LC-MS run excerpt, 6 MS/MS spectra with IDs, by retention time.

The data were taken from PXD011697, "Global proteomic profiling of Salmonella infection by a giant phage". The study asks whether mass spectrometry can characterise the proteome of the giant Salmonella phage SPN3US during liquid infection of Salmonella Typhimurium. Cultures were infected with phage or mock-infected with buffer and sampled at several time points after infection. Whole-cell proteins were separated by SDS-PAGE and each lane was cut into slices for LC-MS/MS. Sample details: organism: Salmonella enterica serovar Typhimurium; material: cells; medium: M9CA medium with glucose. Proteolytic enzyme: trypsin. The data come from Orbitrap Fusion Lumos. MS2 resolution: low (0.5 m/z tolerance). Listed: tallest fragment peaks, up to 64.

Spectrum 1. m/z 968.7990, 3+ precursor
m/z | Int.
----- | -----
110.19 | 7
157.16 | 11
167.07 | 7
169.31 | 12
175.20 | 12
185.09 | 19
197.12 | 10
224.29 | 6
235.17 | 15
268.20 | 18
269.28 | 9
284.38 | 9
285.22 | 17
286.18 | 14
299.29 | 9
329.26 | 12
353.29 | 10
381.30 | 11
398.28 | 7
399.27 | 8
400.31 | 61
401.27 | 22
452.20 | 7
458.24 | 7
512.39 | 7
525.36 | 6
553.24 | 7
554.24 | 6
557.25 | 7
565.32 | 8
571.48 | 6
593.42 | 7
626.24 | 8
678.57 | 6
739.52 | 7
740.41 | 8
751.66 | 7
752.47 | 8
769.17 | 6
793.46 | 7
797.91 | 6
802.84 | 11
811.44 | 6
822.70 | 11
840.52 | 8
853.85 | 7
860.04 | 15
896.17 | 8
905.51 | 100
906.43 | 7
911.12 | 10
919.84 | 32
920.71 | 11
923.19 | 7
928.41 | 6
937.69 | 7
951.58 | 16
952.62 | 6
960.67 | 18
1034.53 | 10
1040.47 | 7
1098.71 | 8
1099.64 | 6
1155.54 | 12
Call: GSPSPVALEGGDPHTPLHDLSGGNPDPQR 0.90
Peak annotations:
* 400.31 = y3
* 919.84 = y17^2
* 401.27 = y3 isotope
* 285.22 = y2-H2O
* 329.26 = b4
* 175.20 = y1
* 1155.54 = y11
* 157.16 = y1-H2O
* 802.84 = y15^2
* 840.52 = y8
* 1098.71 = y21^2
* 1040.47 = y10
* 398.28 = a5
* 110.19 = H immonium
* 525.36 = b6
* 224.29 = b3-H2O

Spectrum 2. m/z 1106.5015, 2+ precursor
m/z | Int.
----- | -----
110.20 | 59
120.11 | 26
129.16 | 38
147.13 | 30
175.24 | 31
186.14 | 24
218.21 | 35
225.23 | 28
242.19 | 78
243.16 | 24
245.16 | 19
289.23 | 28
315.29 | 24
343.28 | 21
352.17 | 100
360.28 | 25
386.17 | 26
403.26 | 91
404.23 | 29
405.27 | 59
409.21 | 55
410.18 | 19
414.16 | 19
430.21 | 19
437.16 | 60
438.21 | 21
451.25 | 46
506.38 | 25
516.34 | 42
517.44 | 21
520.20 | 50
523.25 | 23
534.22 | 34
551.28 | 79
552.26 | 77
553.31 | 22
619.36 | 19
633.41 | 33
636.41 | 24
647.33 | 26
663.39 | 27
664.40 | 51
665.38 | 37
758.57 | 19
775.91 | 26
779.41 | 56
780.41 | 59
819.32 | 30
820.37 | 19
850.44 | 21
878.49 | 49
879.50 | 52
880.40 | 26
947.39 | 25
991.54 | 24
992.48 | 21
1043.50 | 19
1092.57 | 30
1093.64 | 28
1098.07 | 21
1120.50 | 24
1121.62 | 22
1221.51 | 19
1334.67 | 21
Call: LQYVDESLSDDQWIC[Carbamidomethyl]GQR 0.90
Peak annotations:
* 242.19 = b2
* 405.27 = b3
* 520.20 = y4
* 633.41 = y5
* 175.24 = y1
* 819.32 = y6
* 225.23 = b2-NH3
* 360.28 = y3
* 947.39 = y7
* 343.28 = y3-NH3
* 619.36 = b5
* 820.37 = y6 isotope

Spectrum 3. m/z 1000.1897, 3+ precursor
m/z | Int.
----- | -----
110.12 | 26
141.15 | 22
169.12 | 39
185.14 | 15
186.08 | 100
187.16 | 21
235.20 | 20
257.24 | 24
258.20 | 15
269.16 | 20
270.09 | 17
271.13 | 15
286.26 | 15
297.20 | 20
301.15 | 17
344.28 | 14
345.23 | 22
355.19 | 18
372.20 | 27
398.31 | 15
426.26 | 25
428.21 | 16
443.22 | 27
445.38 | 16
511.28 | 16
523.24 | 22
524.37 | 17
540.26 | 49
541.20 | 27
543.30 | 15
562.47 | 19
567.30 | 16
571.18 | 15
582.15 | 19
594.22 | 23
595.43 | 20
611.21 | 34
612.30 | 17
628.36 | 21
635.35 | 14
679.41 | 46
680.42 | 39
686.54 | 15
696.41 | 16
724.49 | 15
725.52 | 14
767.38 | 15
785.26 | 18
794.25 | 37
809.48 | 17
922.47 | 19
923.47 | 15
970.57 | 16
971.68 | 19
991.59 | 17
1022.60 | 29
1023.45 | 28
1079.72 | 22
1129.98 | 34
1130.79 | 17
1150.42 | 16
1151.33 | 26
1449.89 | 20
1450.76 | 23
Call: ANAGENALTLAC[Carbamidomethyl]LLHPTPALSGFPHQVAK 0.90
Peak annotations:
* 186.08 = b2
* 540.26 = b6-NH3
* 679.41 = y6
* 169.12 = b2-NH3
* 794.25 = y15^2
* 1129.98 = y21^2
* 611.21 = b7-NH3
* 1022.60 = y19^2
* 443.22 = b5
* 110.12 = H immonium
* 426.26 = b5-NH3
* 257.24 = b3
* 628.36 = b7
* 297.20 = b4-NH3
* 1449.89 = y14
* 612.30 = b7-NH3 isotope
* 809.48 = y7-NH3
* 970.57 = y9
* 445.38 = y4

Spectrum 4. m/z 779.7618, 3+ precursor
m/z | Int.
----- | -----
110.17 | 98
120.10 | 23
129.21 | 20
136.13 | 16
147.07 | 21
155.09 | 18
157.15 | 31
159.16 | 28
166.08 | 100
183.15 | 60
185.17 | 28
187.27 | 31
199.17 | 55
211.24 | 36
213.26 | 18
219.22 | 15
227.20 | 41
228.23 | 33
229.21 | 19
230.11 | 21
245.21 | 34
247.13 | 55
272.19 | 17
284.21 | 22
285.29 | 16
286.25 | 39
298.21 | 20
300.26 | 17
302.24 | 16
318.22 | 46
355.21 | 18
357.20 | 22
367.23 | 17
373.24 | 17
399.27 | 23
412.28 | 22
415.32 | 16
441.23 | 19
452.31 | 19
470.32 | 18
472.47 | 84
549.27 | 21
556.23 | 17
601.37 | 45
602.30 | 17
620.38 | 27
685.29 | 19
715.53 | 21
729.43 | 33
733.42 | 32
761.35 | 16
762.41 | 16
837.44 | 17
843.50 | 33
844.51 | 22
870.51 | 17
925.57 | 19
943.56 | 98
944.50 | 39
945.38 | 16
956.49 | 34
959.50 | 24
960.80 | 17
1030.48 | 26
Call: SVVLAQPM[Oxidation]PDVEVLNGGLEILK 0.90
Peak annotations:
* 286.25 = b3
* 956.49 = y9
* 843.50 = y8
* 729.43 = y7
* 187.27 = b2 or y3^2
* 159.16 = a2
* 399.27 = b4
* 844.51 = y8 isotope
* 147.07 = y1
* 452.31 = b5-H2O
* 355.21 = y3-H2O
* 470.32 = b5
* 373.24 = y3
* 870.51 = y16^2

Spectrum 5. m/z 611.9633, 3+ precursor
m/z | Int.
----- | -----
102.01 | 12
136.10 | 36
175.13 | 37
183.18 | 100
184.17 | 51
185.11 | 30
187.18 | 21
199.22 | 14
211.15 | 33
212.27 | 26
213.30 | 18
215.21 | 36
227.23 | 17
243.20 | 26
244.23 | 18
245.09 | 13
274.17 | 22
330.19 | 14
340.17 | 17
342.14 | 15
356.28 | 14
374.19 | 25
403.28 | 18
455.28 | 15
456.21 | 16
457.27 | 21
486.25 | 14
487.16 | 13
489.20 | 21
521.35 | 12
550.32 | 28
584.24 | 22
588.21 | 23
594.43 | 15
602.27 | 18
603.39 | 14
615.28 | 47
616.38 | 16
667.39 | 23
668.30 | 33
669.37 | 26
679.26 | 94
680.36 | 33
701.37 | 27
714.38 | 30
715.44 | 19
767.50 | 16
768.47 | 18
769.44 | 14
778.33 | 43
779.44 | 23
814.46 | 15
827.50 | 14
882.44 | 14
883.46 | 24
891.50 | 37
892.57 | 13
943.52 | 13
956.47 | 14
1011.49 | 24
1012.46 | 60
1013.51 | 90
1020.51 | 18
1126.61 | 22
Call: VDDEELLELVEM[Oxidation]EVR 0.99
Peak annotations:
* 679.26 = y5
* 778.33 = y6
* 175.13 = y1
* 891.50 = y7
* 215.21 = b2
* 680.36 = y5 isotope
* 550.32 = y4
* 701.37 = b6
* 588.21 = b5
* 779.44 = y6 isotope
* 274.17 = y2
* 187.18 = a2
* 1020.51 = y8
* 403.28 = y3
* 340.17 = y5^2
* 814.46 = b7
* 330.19 = b3
* 943.52 = b8
* 892.57 = y7 isotope

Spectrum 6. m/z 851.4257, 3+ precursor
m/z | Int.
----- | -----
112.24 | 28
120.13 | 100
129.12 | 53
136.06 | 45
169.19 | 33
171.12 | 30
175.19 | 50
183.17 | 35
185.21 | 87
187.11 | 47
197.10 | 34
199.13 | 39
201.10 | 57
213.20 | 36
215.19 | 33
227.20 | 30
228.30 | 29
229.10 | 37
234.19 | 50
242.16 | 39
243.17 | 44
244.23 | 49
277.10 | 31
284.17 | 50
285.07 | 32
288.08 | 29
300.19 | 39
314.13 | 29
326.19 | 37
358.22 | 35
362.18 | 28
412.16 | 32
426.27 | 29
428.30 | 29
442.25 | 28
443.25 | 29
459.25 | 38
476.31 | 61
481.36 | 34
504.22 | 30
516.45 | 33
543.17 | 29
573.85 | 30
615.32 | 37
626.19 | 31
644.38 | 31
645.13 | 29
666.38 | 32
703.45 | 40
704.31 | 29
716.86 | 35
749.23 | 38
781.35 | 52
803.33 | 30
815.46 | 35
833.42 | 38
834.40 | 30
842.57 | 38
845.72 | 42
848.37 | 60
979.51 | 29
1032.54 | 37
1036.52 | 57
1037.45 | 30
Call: FSSQGEIVLALQDQGFENINQSK 0.90
Peak annotations:
* 120.13 = F immonium
* 476.31 = y4
* 848.37 = b8
* 1036.52 = y9
* 129.12 = y1-H2O
* 234.19 = y2
* 845.72 = p-H2O^3
* 703.45 = y6
* 1032.54 = b10
* 1037.45 = y9 isotope
* 979.51 = y8
* 362.18 = y3